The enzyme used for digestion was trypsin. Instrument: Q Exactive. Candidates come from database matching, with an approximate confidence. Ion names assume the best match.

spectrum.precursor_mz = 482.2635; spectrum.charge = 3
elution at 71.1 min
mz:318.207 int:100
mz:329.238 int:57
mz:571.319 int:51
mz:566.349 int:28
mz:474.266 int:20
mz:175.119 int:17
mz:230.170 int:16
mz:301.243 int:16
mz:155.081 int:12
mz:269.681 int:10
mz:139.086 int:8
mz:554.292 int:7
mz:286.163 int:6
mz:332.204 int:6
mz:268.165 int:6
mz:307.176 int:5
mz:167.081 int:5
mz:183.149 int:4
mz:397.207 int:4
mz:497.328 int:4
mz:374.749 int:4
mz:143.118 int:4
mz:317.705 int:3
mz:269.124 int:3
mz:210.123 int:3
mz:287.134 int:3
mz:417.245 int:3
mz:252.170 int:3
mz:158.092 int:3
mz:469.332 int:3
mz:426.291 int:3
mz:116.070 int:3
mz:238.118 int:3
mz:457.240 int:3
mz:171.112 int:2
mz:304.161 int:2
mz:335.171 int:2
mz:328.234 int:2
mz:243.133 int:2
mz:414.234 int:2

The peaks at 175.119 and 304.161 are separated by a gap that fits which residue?
They sit 129.042 apart, and that matches glutamate (E) (residue mass 129.043).

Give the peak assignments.
143.12 [internal GL-CO], 155.08 [internal PG], 158.09 [y1-NH3], 171.11 [internal GL], 175.12 [y1], 230.17 [whole tag], 243.13 [internal LE], 268.17 [internal LPG], 286.16 [y5++], 287.13 [y2-NH3], 301.24 [a1], 304.16 [y2], 329.24 [b1], 397.21 [internal PGLE], 417.25 [y3], 426.29 [b2], 457.24 [y4-NH3], 469.33 [a3], 474.27 [y4], 497.33 [b3], 554.29 [y5-NH3], 566.35 [b4-H3PO4], 571.32 [y5]

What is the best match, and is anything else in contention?
[TMT6plex]-VPAS[Phospho]PLPGLER (very high, 99%)

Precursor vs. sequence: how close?
The expected m/z is 482.2636, making the error -0.2 ppm.

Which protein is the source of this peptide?
Serine/threonine-protein kinase MARK2 (MARK2, Q7KZI7), residues 453 to 463.

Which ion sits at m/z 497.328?
The signal at m/z 497.328 corresponds to b3, namely the first 3 residues (VPA), charge 1+.

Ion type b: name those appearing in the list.
b1, b2 and b3.